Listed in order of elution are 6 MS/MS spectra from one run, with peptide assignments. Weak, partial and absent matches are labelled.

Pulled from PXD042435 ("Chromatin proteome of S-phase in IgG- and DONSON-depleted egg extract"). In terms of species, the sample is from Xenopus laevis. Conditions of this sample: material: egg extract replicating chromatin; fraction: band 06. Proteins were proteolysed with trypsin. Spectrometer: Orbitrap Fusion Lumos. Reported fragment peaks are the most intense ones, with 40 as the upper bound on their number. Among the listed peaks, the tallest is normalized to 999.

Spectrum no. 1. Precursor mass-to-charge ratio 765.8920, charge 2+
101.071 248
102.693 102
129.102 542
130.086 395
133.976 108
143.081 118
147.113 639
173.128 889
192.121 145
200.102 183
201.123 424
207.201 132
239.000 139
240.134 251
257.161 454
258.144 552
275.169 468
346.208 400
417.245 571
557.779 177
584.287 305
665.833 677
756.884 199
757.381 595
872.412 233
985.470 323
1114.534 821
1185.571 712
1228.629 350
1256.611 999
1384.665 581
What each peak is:
147.113: y1
275.169: y2
346.208: y3
417.245: y4
665.833: y12++
201.123: b2
872.412: b8
1114.534: b10
1185.571: b11
1256.611: b12
1384.665: b13
129.102: y1-H2O
130.086: y1-NH3
257.161: y2-H2O
258.144: y2-NH3
584.287: b11-H2O++
173.128: a2
756.884: prec-H2O++
757.381: prec-NH3++
143.081: internal AA
200.102: internal AQ
101.071: imm Q
Best hit: TVSPDRSELEAAQK
Confidence: high, 90%
Formula: C63H107N19O25
Theoretical neutral mass: 1529.7686 Da
Mass error: +0.6 ppm
Cleavages seen: 6 of 13
Residues the ladder does not order: T1-V2, S3-E8, L9-E10

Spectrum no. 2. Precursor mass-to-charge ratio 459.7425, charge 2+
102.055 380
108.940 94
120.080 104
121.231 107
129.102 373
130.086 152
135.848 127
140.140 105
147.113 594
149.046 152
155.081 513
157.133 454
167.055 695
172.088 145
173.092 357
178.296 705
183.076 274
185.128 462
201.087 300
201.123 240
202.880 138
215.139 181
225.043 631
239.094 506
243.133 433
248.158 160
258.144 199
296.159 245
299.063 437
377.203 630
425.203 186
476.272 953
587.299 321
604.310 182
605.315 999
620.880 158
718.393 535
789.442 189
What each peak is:
147.113: y1
377.203: y3
476.272: y4
605.315: y5
718.393: y6
789.442: y7
201.087: b2
129.102: y1-H2O
130.086: y1-NH3
258.144: y2-H2O
587.299: y5-H2O
183.076: b2-H2O
296.159: b3-H2O
425.203: b4-H2O
102.055: a1
173.092: a2
157.133: internal AL-CO
185.128: internal AL
201.123: internal VT
215.139: internal LE-CO
243.133: internal LE
Best hit: EALEVTEK
Confidence: very high, 99%
Formula: C39H67N9O16
Theoretical neutral mass: 917.4706 Da
Mass error: -0.1 ppm
Cleavages seen: 6 of 7
Residues the ladder does not order: T6-E7

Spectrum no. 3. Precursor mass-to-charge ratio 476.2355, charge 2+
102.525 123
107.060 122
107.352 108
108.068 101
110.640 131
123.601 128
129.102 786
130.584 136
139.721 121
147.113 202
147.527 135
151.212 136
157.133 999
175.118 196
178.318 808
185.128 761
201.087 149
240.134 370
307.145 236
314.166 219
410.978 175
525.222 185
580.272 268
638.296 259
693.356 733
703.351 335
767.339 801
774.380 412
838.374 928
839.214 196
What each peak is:
147.113: y1
307.145: y2
525.222: y4
638.296: y5
767.339: y6
838.374: y7
185.128: b2
314.166: b3
129.102: y1-H2O
774.380: y7-CH4SO
157.133: a2
201.087: internal AE
Best hit: IAELM[Oxidation]AC[Carbamidomethyl]K
Confidence: very high, 99%
Formula: C39H70N10O13S2
Theoretical neutral mass: 950.4565 Da
Mass error: -0.1 ppm
Cleavages seen: 6 of 7
Residues the ladder does not order: M5-A6

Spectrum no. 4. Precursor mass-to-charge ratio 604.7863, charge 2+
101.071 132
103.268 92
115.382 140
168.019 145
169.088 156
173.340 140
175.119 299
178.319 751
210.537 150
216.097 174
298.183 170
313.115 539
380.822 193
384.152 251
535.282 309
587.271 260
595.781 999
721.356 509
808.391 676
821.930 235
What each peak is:
175.119: y1
535.282: y5
721.356: y6
808.391: y7
216.097: b2
313.115: b3-NH3
384.152: b4-NH3
101.071: a1
595.781: prec-H2O++
Best hit: QSNASWSSSVR
Confidence: very high, 99%
Formula: C49H77N17O19
Theoretical neutral mass: 1207.5582 Da
Mass error: -0.1 ppm
Cleavages seen: 5 of 10
Residues the ladder does not order: Q1-S2, N3-A4, S7-V10

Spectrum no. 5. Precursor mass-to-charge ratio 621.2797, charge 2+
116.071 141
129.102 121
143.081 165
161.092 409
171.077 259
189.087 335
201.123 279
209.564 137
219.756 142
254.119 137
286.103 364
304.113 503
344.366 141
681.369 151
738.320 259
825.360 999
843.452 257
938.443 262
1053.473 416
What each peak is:
825.360: y7
938.443: y8
1053.473: y9
189.087: b2
304.113: b3
129.102: y1-H2O
171.077: b2-H2O
286.103: b3-H2O
161.092: a2
201.123: internal IS
Best hit: STDISEEFADK
Confidence: high, 90%
Formula: C52H80N12O23
Theoretical neutral mass: 1240.5459 Da
Mass error: -0.9 ppm
Cleavages seen: 3 of 10
Residues the ladder does not order: S1-T2, S5-K11

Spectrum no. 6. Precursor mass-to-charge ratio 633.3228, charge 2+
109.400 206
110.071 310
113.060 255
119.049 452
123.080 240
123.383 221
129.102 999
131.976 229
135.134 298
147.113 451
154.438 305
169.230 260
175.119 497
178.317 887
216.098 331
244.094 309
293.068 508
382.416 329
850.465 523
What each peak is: no assignments
Best hit: not identified